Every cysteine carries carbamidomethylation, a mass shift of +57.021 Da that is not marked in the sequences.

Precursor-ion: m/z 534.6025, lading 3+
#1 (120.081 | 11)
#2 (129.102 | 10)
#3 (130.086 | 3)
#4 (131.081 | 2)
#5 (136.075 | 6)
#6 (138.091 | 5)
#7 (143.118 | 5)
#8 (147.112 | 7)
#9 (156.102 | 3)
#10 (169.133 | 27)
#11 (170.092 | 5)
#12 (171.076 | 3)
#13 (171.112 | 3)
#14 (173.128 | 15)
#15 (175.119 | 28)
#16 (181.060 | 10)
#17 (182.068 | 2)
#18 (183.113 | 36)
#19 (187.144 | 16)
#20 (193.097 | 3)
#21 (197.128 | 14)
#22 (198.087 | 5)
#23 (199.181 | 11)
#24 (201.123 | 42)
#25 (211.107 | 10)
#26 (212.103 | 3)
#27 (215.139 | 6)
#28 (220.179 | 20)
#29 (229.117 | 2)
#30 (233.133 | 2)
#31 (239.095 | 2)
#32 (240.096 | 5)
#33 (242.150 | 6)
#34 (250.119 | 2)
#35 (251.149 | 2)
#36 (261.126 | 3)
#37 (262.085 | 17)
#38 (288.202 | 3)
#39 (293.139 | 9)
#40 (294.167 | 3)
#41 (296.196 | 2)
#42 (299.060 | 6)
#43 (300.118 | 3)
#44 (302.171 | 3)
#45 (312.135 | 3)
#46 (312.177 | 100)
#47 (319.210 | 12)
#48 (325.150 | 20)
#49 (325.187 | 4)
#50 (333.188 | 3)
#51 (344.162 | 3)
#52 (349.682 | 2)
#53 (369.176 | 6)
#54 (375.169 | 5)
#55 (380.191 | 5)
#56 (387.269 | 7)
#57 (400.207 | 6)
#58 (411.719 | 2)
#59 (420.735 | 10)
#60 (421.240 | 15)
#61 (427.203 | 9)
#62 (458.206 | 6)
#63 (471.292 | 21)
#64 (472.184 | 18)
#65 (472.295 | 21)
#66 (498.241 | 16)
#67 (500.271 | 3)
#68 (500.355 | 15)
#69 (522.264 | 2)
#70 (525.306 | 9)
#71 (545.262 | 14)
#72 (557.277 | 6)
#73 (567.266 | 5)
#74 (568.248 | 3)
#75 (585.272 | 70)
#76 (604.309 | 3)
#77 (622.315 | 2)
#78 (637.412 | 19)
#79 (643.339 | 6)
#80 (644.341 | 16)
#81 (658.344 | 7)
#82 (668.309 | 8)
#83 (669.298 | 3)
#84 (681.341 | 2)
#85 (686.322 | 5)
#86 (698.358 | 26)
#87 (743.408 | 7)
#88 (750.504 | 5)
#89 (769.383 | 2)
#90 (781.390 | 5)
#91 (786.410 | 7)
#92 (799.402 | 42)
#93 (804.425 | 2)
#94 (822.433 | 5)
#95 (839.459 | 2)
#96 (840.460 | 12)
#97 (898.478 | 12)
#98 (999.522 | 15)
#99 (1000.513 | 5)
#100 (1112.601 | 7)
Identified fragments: 175.119: y1 +R, 312.177: y2 +H, 427.203: y3 +D, 498.241: y4 +A, 585.272: y5 +S, 293.139: y5++, 698.358: y6 +L, 349.682: y6++, 799.402: y7 +T, 400.207: y7++, 898.478: y8 +V, 999.522: y9 +T, 1112.601: y10 +L, 229.117: b2 +EV, 294.167: y2-H2O, 567.266: y5-H2O, 568.248: y5-NH3, 781.390: y7-H2O, 211.107: b2-H2O, 325.150: b3-H2O, 472.184: b4-H2O, 686.322: b6-H2O, 201.123: a2, 187.144: internal LT-CO, 197.128: internal LT-H2O, 215.139: internal LT, 233.133: internal M(+15.99)L-CO, 261.126: internal M(+15.99)L, 262.085: internal NM(+15.99), 302.171: internal TVT, 375.169: internal NM(+15.99)L
Likeliest peptide: EVNM(+15.99)LTVTLSADHR
How sure: very high, 99%
Precursor error: -1.4 ppm; Matched intensity: 51%; Cleavages seen: 11 of 13; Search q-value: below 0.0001; Observed mass: 1600.786 Da; Order not shown by the fragments: E1-V2, N3-M4

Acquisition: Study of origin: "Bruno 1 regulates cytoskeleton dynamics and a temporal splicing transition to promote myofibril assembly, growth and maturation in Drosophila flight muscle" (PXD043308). Biological source: Drosophila melanogaster. The sample: material: flight muscle. Cleavage enzyme: trypsin. Instrument and fragmentation method: Q Exactive HF, HCD.